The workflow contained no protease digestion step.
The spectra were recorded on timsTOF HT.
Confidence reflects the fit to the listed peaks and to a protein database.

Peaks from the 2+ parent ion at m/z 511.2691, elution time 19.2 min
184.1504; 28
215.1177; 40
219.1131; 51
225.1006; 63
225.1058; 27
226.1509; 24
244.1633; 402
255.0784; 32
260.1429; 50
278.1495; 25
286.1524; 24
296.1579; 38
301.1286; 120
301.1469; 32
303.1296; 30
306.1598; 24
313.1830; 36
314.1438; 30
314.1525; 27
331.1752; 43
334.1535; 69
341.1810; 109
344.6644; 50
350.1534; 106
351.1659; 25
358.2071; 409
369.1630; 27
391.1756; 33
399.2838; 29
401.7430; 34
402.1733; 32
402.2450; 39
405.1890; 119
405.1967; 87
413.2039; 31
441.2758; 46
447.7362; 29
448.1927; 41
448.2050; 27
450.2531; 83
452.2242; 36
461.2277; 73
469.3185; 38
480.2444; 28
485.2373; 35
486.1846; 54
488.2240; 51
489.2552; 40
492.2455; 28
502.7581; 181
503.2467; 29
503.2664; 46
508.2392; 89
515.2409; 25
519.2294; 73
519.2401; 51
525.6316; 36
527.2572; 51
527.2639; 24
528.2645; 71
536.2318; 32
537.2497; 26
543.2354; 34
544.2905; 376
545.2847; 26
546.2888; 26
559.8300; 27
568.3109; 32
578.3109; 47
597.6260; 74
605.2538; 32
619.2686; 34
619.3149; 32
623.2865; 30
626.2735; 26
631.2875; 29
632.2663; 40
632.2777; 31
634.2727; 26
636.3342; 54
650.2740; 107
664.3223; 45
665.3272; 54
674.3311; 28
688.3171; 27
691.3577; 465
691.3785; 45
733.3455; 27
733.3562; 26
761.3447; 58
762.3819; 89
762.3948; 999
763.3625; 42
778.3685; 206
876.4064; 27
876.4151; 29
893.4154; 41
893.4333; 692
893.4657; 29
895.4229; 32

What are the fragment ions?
{"y(6)": 762.39, "y(7)": 893.43, "y(5)": 691.36, "y(3)": 358.21, "y(2)": 244.16, "y(4)": 544.29, "b(6)": 778.37, "prec-NH3++": 502.76, "internal WN": 301.13, "internal AFW": 405.19, "y(3)-NH3": 341.18, "internal MAF": 350.15, "b(4)-NH3": 461.23, "internal FW": 334.15, "b(6)-NH3": 761.34, "a(5)": 636.33, "internal AF": 219.11, "b(2)": 260.14, "b(5)": 664.32, "b(3)": 331.18, "internal MAFW": 536.23, "y(5)-NH3": 674.33, "y(7)-NH3": 876.41, "b(3)-NH3": 314.15, "internal FW-CO": 306.16, "y(4)-NH3": 527.26}

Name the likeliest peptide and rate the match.
  KMAFWNPK [very strong, 99%]

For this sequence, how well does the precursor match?
We calculate m/z 511.2680, so the error is +2.1 ppm.